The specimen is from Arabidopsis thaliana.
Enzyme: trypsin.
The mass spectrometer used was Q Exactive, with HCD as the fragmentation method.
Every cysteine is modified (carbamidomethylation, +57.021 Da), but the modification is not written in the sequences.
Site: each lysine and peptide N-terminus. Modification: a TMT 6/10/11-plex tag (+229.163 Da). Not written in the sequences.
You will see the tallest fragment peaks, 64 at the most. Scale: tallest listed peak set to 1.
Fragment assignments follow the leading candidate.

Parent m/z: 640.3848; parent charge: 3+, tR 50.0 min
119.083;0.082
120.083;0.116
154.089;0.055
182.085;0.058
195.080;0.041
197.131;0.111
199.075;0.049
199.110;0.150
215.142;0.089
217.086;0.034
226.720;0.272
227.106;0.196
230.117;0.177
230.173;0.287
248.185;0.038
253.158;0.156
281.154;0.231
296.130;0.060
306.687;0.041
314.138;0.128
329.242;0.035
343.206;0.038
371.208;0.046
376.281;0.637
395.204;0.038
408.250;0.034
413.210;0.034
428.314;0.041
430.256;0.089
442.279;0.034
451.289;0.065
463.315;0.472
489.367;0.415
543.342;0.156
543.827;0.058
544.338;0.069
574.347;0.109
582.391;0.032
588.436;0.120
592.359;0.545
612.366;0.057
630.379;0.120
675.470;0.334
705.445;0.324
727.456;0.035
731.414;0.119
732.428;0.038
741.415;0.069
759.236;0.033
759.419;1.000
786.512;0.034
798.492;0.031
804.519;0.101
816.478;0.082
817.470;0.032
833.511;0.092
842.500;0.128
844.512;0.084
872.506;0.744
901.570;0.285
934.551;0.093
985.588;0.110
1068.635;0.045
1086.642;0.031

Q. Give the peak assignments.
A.
197.131  int. IT-H2O
199.075  int. SE-H2O
215.142  int. IT
217.086  int. SE
230.117  int. TQ
230.173  intact tag
343.206  int. ITQ
376.281  y1
408.250  y5-H2O++
430.256  b2
463.315  y2
543.342  b3
544.338  b3 13C
574.347  y3-H2O
592.359  y3
612.366  b4-H2O
630.379  b4
705.445  y4
731.414  a5
732.428  a5 13C
741.415  b5-H2O
759.419  b5
816.478  y5-NH3
817.470  y5-NH3 13C
833.511  y5
844.512  a6
872.506  b6
934.551  y6
985.588  b7
1068.635  b8-H2O
1086.642  b8

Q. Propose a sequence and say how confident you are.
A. AEISELITQLESK, 99%

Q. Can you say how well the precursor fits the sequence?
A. Calculated m/z: 640.3749; error: +15.5 ppm.

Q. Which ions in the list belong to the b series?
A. b2, b3, b4, b5, b6, b7 and b8.

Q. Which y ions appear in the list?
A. y1, y2, y3, y4, y5 and y6.